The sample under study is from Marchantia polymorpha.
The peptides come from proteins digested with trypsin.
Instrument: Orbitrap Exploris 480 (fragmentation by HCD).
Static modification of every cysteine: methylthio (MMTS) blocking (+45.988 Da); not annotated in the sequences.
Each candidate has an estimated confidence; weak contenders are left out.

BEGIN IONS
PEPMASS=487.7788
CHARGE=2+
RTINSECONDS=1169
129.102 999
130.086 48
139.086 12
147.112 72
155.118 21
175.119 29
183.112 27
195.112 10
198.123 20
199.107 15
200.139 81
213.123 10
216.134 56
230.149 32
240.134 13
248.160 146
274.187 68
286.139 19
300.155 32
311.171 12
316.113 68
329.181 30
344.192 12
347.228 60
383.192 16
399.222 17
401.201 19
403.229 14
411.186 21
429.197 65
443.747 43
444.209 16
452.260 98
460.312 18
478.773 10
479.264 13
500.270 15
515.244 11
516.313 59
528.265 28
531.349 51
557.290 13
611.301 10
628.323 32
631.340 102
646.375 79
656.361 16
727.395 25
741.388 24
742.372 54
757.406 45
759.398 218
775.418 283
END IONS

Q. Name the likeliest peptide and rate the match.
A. AKEDALVTK 0.99

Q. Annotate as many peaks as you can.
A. y(1) (147.112) | y(2) (248.160) | y(3) (347.228) | y(4) (460.312) | y(5) (531.349) | y(6) (646.375) | y(7) (775.418) | y(8)²⁺ (452.260) | b(2) (200.139) | b(3) (329.181) | b(4) (444.209) | b(5) (515.244) | b(6) (628.323) | b(7) (727.395) | y(1)-H2O (129.102) | y(1)-NH3 (130.086) | y(2)-H2O (230.149) | y(7)-H2O (757.406) | y(8)-NH3²⁺ (443.747) | b(2)-NH3 (183.112) | b(3)-H2O (311.171) | b(6)-NH3 (611.301) | precursor-H2O²⁺ (478.773) | precursor-NH3²⁺ (479.264) | internal DAL (300.155) | internal EDA (316.113) | internal DALV (399.222) | internal EDAL (429.197)
Probably co-isolated: SKQDLEVR (2+, m/z 487.77): y(1) (175.119) | b(2) (216.134) | y(2) (274.187) | b(3) (344.192) | y(3) (403.229) | y(4) (516.313) | y(5) (631.340) | y(6) (759.398)